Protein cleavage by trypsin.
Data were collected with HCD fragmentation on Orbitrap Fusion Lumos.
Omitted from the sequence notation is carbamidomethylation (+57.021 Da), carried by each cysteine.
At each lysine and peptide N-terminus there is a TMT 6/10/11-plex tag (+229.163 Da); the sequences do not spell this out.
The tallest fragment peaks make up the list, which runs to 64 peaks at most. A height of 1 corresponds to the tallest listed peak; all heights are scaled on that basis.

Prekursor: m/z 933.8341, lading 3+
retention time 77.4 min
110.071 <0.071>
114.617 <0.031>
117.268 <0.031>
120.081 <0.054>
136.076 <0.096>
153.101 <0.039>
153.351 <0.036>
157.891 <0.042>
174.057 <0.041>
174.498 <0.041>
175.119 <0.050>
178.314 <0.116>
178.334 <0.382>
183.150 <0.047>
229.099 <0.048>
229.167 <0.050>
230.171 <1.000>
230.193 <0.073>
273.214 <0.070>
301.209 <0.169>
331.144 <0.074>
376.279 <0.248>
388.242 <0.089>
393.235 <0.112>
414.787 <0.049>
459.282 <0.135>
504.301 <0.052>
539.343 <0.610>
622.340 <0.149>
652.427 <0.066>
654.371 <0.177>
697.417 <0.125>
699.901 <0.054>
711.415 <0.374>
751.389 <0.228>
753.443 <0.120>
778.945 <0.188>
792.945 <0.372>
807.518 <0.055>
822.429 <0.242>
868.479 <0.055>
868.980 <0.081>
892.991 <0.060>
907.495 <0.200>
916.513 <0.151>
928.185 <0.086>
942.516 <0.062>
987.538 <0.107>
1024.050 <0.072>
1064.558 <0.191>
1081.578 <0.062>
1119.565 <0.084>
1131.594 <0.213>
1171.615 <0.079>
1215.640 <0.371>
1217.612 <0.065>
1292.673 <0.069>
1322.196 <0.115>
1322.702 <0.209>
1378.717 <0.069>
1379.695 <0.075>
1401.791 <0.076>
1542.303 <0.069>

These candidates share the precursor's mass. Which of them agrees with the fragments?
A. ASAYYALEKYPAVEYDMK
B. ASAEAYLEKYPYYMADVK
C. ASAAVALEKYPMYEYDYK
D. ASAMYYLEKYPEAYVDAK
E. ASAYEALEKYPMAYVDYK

It is E, ASAYEALEKYPMAYVDYK. b and y ions that find a matching peak: 5 for A, 11 for B, 6 for C, 7 for D and 20 for E.

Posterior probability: 0.99
Peaks accounted for: {"y1 +K": 376.279, "y2 +Y": 539.343, "y3 +D": 654.371, "y4 +V": 753.443, "y5 +Y": 916.513, "y6 +A": 987.538, "y8 +PM": 1215.640, "y9 +Y": 1378.717, "y10^2 +K": 868.479, "b1 +A": 301.209, "b2 +S": 388.242, "b3 +A": 459.282, "b4 +Y": 622.340, "b5 +E": 751.389, "b6 +A": 822.429, "b8 +LE": 1064.558, "b9^2 +K": 711.415, "b10^2 +Y": 792.945, "b13^2 +PMA": 942.516, "b14^2 +Y": 1024.050, "a1": 273.214, "imm. Y": 136.076, "intact tag": 230.171, "y10^2 iso1": 868.980}